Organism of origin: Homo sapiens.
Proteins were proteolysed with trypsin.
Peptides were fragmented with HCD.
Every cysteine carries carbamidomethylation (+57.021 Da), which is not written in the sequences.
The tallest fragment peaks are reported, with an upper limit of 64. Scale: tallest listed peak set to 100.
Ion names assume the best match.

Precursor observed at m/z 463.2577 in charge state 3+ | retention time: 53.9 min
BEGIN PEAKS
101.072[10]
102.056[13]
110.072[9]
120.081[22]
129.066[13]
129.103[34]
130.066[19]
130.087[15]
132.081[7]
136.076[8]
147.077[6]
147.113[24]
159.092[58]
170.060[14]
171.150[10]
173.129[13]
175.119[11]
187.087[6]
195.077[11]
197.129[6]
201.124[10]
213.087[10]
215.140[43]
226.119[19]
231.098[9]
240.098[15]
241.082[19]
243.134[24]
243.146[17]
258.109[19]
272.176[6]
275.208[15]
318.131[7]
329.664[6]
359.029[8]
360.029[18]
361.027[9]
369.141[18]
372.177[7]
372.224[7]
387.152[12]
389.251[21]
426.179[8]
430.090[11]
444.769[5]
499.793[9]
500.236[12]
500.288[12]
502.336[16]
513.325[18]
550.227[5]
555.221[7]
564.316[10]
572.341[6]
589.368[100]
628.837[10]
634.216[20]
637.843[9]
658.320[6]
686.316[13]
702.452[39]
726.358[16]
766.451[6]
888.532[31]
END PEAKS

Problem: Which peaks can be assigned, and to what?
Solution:
- y(1) +K, 147.113
- y(2) +K, 275.208
- y(3) +N, 389.251
- y(4) +L, 502.336
- y(5) +S, 589.368
- y(6) +L, 702.452
- y(7) +W, 888.532
- y(7)++, 444.769
- y(10)++ +EEQ, 637.843
- b(2) +LE, 243.134
- b(3) +E, 372.177
- b(4) +Q, 500.236
- b(5) +W, 686.316
- y(1)-H2O, 129.103
- y(1)-NH3, 130.087
- y(3)-NH3, 372.224
- y(5)-NH3, 572.341
- y(8)-H2O++, 499.793
- y(8)-NH3++, 500.288
- y(9)-H2O++, 564.316
- y(10)-H2O++, 628.837
- a(2), 215.140
- a(5), 658.320
- int. LS-CO, 173.129
- int. LS, 201.124
- int. EQ-H2O, 240.098
- int. NK, 243.146
- int. EQ, 258.109
- int. EEQ-H2O, 369.141
- int. EEQ, 387.152
- immonium Q, 101.072
- immonium E, 102.056
- immonium W, 159.092

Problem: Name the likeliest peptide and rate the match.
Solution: LEEQWLSLNKK (99%)

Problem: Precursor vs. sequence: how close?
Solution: Expected m/z 463.2575; deviation +0.4 ppm.

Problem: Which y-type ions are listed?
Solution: y1, y2, y3, y4, y5, y6, y7 and y10.

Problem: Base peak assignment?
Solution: m/z 589.368, ion y(5), the last 5 residues (SLNKK), charge 1+.